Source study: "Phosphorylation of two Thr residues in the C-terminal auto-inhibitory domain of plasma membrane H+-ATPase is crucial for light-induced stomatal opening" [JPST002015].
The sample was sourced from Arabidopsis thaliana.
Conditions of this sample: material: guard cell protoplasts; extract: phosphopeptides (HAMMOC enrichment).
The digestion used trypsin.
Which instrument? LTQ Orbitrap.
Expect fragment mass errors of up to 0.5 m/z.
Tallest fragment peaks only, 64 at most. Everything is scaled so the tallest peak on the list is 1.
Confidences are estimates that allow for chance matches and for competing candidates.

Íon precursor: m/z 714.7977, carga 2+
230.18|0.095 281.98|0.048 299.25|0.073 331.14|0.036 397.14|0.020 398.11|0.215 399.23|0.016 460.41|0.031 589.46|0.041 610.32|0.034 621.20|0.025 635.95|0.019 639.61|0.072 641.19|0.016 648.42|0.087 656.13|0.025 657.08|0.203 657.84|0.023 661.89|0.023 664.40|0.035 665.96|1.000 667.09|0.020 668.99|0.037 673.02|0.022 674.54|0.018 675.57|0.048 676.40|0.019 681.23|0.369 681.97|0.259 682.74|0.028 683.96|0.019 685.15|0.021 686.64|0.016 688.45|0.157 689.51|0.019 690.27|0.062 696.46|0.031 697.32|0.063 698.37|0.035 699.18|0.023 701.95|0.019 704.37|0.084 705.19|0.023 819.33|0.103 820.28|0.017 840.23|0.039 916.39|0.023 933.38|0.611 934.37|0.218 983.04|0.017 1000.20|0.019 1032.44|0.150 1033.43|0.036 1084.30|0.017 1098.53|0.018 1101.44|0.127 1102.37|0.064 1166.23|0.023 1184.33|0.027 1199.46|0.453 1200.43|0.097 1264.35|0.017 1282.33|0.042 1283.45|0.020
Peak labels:
  331.14 y3 +ALK
  704.37 y6 +DEE
  819.33 y7 +D
  933.38 y8 +N
  1032.44 y9 +V
  1199.46 y10 +S(+79.97)
  664.40 y11++ +Q
  230.18 b2 +TQ
  397.14 b3 +S(+79.97)
  610.32 b5 +VN
  840.23 b7 +DD
  1282.33 b11
  916.39 y8-NH3
  1101.44 y10-H3PO4
  299.25 b3-H3PO4
  398.11 b4-H3PO4
  697.32 a6
  665.96 parent-H3PO4++
  399.23 b4-H3PO4 isotope
  705.19 y6 isotope
  820.28 y7 isotope
  934.37 y8 isotope
  1033.43 y9 isotope
  1102.37 y10-H3PO4 isotope
  1200.43 y10 isotope
  1283.45 b11 isotope
Assignment: TQS(+79.97)VNDDEEALK, almost certain
Mods: phosphorylation on S3 | Chemical formula: C54H90N15O28P | Calculated mass: 1427.5817 Da | Explained intensity: 65% | Backbone bonds with an ion: 9 of 11 | Neutral mass: 1427.581 Da